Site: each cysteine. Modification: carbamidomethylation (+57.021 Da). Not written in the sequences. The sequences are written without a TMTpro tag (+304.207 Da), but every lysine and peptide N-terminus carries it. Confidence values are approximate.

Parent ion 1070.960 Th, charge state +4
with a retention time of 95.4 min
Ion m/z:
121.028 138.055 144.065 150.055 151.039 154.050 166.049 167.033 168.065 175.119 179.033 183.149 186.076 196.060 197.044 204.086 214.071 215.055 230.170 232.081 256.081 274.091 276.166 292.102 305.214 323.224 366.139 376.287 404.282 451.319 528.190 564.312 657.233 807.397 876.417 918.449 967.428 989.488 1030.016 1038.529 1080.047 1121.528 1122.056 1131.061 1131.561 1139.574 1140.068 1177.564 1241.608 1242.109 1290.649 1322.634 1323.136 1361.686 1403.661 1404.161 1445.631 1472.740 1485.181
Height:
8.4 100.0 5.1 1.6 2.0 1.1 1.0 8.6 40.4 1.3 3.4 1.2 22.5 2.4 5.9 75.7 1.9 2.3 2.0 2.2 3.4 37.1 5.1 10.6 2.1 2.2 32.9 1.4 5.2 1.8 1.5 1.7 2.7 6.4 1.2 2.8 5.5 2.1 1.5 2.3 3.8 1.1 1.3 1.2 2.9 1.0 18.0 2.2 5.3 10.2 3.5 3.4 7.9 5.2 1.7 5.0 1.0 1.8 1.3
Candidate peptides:
* VCQDCPLLAPLN(HexNAc4Hex5NeuAc2)DTR [strong]
PTMs: an N-glycan of composition HexNAc4Hex5NeuAc2 on N12
Bonds covered: 9 of 14
Organism: Homo sapiens
Residues whose order the peaks leave open: Q3-D4, P6-L7, P10-D13
Peaks accounted for: 175.12 y1+ | 276.17 y2+ | 404.28 b1+ | 564.31 b2+ | 807.40 b4+ | 967.43 b5+ | 1177.56 b7+ | 1290.65 b8+ | 1361.69 b9+ | 376.29 a1+ | 138.06 oxonium HexNAc fragment | 144.07 oxonium HexNAc fragment | 168.07 oxonium HexNAc-2H2O | 186.08 oxonium HexNAc-H2O | 204.09 oxonium HexNAc | 274.09 oxonium NeuAc-H2O | 292.10 oxonium NeuAc | 366.14 oxonium HexHexNAc | 528.19 oxonium Hex2HexNAc | 657.23 oxonium HexHexNAcNeuAc | 1038.53 Y0++ | 1140.07 Y1++ | 1241.61 Y2++ | 1322.63 Y3++ | 1403.66 Y4++ | 305.21 cleaved tag | 1242.11 Y2++ isotope | 1323.14 Y3++ isotope | 1404.16 Y4++ isotope

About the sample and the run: The sample derives from Homo sapiens. The protein sample was treated with trypsin for digestion. MS2 spectra: HCD, acquired on Orbitrap Exploris 480.